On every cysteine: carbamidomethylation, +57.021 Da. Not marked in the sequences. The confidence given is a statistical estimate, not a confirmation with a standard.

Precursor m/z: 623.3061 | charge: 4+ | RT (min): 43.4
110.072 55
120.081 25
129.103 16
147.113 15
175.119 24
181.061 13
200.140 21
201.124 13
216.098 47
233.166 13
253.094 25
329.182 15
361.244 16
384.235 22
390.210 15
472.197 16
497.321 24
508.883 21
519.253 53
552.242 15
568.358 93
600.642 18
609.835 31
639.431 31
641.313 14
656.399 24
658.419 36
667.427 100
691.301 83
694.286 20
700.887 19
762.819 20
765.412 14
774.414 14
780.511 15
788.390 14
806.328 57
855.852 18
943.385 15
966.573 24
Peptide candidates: {"RNLIAVLGEHDLSEHDGDEQSR": "99%"}
Modified residues: none; Elemental formula: C102H164N34O39; From protein: Coagulation factor VII (F7, P08709); Organism: Homo sapiens; Residues whose order the peaks leave open: R1-L3, G8-E9, L12-E14, G17-D18, Q20-S21
Peak assignments: 110.072 H immonium, 175.119 y1, 201.124 int. LS, 216.098 int. QS, 253.094 int. HD, 384.235 b3, 390.210 y3, 472.197 y8++, 497.321 b4, 508.883 y13+++, 519.253 y4, 568.358 b5, 600.642 b16+++, 609.835 b11++, 639.431 a6, 667.427 b6, 691.301 y6, 694.286 y12++, 700.887 b13-H2O++, 762.819 y13++, 765.412 b14-H2O++, 774.414 b14++, 780.511 b7, 806.328 y7, 855.852 y15++, 943.385 y8, 966.573 b9

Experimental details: Species: Homo sapiens. The data were collected using HCD fragmentation.